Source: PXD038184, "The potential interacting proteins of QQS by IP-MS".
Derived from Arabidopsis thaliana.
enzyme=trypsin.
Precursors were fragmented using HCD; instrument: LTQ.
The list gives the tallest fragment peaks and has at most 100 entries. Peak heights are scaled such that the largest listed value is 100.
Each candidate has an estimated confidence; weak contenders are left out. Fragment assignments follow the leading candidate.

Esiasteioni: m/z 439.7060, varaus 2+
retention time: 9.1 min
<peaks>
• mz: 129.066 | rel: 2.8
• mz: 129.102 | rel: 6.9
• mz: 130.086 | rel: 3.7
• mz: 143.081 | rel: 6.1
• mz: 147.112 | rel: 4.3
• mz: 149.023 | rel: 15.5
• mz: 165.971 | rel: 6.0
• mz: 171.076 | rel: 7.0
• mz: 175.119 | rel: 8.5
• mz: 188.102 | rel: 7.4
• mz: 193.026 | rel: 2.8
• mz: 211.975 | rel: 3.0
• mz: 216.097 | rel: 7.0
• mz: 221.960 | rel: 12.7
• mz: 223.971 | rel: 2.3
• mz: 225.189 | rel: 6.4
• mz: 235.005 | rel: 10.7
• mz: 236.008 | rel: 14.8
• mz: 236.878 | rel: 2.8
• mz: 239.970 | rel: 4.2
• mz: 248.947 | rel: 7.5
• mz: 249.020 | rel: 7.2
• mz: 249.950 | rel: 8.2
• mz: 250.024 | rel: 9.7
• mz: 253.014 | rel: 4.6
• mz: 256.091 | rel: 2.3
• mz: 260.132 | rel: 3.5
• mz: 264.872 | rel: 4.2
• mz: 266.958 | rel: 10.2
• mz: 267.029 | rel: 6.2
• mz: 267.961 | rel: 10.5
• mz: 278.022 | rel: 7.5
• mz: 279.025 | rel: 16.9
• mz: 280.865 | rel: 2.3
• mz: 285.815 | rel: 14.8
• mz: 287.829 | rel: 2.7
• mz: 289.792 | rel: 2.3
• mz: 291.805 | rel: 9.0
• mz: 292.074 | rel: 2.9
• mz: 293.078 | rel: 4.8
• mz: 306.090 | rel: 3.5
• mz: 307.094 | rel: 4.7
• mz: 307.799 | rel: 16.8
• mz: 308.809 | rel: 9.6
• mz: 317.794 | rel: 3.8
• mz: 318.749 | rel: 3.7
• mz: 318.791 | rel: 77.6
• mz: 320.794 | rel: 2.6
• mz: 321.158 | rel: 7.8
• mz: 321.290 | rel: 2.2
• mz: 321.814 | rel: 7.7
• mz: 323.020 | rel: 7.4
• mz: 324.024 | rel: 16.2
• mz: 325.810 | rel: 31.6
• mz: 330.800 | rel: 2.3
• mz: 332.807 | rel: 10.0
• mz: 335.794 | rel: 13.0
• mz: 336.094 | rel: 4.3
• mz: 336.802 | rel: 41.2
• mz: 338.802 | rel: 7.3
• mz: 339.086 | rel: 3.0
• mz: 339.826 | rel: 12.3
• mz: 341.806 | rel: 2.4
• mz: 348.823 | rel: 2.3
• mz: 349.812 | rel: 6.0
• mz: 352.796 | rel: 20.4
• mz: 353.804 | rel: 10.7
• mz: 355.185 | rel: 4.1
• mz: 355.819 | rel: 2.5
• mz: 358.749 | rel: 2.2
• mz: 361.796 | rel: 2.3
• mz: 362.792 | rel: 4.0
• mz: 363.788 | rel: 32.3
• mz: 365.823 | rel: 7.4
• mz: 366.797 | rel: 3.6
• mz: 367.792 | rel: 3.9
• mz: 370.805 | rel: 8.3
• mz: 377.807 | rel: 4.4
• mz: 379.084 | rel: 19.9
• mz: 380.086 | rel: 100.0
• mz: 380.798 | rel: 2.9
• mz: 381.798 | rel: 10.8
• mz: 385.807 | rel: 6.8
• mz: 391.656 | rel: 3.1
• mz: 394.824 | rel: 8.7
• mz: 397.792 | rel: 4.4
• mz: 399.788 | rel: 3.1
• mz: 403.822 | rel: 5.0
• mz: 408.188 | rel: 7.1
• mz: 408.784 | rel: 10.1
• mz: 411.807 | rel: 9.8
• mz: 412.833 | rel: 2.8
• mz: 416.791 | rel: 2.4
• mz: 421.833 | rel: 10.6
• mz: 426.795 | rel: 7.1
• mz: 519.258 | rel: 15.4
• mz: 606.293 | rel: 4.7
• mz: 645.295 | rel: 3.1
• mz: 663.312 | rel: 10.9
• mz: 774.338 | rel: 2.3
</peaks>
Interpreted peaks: 147.112 y1 +K | 321.158 y2 +C(pam) | 519.258 y4 +PT | 260.132 y4^2+ | 606.293 y5 +S | 663.312 y6 +G | 216.097 b2 +NT | 129.102 y1-18 | 130.086 y1-17 | 645.295 y6-18 | 256.091 b3-17 | 188.102 a2
Proposed peptide: NTGSPTC(pam)K
ID confidence: 0.40
Other contenders: something unlisted (prob. 0.60)